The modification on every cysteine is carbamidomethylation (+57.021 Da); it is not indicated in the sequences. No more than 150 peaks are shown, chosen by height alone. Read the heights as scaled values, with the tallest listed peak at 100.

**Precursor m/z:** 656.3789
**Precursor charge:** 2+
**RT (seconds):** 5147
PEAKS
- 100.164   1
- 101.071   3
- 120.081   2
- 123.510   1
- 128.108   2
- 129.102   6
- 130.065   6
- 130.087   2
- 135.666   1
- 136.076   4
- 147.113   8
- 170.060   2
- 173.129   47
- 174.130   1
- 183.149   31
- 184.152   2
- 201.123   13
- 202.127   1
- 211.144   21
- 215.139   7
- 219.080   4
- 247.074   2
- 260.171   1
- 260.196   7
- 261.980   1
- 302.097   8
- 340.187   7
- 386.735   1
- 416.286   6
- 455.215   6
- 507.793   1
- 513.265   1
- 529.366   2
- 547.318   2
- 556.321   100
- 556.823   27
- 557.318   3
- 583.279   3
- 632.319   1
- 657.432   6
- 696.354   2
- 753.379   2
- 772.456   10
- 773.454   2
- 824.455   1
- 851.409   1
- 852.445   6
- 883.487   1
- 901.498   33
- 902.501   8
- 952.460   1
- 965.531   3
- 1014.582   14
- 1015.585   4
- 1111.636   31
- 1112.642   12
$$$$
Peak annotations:
y(1): 147.113
y(2): 260.196
y(4): 416.286
y(5): 529.366
y(7): 772.456
y(7)^2: 386.735
y(8): 901.498
y(9): 1014.582
y(9)^2: 507.793
y(10): 1111.636
y(10)^2: 556.321
b(2): 201.123
y(1)-H2O: 129.102
y(1)-NH3: 130.087
y(8)-H2O: 883.487
y(10)-H2O^2: 547.318
a(2): 173.129
int. PL-CO: 183.149
int. PL: 211.144
int. PLE: 340.187
int. PLED: 455.215
int. PLEDQL: 696.354
imm Q: 101.071
a(2) isotope: 174.130
int. PL-CO isotope: 184.152
b(2) isotope: 202.127
y(10)^2 isotope: 556.823
y(7) isotope: 773.454
y(8) isotope: 902.501
y(9) isotope: 1015.585
y(10) isotope: 1112.642
Possible identities: {"TVPLEDQLGVLK": "99%"}
Formula: C59H102N14O19
Theoretical neutral mass: 1310.7446 Da
Precursor error: -1.0 ppm
Share of listed intensity explained: 85%
Protein: Aldo/keto reductase (BSQ49_00595, A0A3Q8C8E5)
Protein positions: 132-143
Measured neutral mass: 1310.743 Da

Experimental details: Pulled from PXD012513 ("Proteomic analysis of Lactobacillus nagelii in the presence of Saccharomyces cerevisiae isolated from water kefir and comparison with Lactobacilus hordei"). Digestion of the proteins employed trypsin. Which instrument and fragmentation? Q Exactive HF and HCD.